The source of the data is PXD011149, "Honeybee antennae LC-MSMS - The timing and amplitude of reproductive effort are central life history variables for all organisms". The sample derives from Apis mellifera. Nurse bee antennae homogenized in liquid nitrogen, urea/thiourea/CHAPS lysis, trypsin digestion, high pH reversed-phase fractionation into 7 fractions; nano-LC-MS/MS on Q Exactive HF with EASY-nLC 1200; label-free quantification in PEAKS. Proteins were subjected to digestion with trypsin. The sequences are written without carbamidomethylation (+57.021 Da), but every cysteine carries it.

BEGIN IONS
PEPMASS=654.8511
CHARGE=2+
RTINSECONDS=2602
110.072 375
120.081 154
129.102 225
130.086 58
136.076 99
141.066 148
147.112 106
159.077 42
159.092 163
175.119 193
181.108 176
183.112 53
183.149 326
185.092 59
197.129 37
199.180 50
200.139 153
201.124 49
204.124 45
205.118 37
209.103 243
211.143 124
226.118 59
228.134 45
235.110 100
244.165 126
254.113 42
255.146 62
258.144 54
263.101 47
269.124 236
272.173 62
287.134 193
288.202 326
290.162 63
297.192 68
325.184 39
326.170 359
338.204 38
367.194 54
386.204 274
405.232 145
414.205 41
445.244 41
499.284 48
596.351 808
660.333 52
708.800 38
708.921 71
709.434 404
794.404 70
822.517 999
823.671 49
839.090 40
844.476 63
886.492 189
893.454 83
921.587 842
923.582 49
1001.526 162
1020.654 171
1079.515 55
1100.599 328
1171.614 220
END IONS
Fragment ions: {"y1 +R": 175.119, "y2 +I": 288.202, "y5 +EQD": 660.333, "y7 +LL": 886.492, "y8 +D": 1001.526, "y9 +V": 1100.599, "y10 +A": 1171.614, "b2 +HA": 209.103, "b6++": 325.184, "y3-NH3": 386.204, "b3-H2O": 290.162, "a2": 181.108, "H immonium": 110.072}
Peptide candidates: {"HAVDLLEQDIR": "99%"}
PTMs: none; Formula: C56H93N17O19; Mass error: +3.3 ppm; Bonds covered: 7 of 10; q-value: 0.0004; Source protein: Microtubule-actin cross-linking factor 1 isoform X1 (LOC408779, A0A7M7MKD6); Order not shown by the fragments: E7-D9
Looks chimeric with: GTQVVIIPAGVPR [z=2] - b2 159.077, y2 272.173, b3 287.134, y6 596.351, y7 709.434, y8 822.517, y9 921.587, y10 1020.654